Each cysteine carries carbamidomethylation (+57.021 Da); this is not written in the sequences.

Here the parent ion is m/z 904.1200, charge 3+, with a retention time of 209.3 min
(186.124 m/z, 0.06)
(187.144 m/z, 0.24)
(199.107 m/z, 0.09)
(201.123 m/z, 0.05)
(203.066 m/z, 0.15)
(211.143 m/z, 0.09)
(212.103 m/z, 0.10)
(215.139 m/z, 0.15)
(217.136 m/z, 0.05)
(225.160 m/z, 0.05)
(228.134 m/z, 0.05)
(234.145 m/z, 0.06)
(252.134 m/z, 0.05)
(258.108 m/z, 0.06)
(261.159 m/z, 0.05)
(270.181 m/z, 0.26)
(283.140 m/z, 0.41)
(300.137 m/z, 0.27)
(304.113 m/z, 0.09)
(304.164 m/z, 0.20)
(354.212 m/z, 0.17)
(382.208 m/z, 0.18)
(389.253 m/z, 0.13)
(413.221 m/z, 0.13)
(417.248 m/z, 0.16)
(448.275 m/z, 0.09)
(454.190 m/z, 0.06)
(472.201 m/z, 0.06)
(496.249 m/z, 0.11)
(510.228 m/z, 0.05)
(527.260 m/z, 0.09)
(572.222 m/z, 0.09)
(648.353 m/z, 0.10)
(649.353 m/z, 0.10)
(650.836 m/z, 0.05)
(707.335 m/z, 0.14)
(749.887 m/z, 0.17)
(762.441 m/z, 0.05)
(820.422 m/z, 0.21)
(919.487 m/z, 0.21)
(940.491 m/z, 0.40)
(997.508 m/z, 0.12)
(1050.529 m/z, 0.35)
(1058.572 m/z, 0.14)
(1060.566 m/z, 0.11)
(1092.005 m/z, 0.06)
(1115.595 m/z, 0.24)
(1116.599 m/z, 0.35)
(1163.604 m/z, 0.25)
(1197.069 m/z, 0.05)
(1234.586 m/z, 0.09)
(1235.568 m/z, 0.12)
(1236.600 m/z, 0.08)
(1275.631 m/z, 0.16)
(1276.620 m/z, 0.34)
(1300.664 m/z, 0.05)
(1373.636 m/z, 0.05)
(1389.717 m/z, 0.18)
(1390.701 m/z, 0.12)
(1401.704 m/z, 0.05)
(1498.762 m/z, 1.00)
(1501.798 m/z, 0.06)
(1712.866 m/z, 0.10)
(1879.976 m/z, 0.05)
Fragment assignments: 707.335 (y(5)), 820.422 (y(6) +L), 919.487 (y(7) +V), 1050.529 (y(8) +M), 1163.604 (y(9) +L), 1300.664 (y(10) +H), 650.836 (y(10)²⁺), 1401.704 (y(11) +T), 1498.762 (y(12) +P), 749.887 (y(12)²⁺), 1879.976 (y(16)), 940.491 (y(16)²⁺), 997.508 (y(17)²⁺ +N), 203.066 (b(2) +SD), 304.113 (b(3) +T), 472.201 (b(5) +PA), 454.190 (b(5)-H2O), 283.140 (int. NPA), 300.137 (int. PAM), 382.208 (int. PANV), 413.221 (int. PAML), 527.260 (int. PAMLN)
ID: SDTPAMLNPANVPTHLMVLCCVLR via the M+1 peak (prob. 90%)
Molecular formula: C115H193N33O34S4; Explained intensity: 48%; Bond coverage: 13 of 23; Source protein: Constitutive coactivator of PPAR-gamma-like protein 1 (FAM120A, Q9NZB2)

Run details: Source organism: Homo sapiens. Conditions of this sample: material: colon mucosa biopsy (sigmoid); clinical group: healthy control; method: nanoLC C18, Q Exactive Plus, positive DDA, label-free. The peptides result from digestion with trypsin. The fragmentation method was HCD.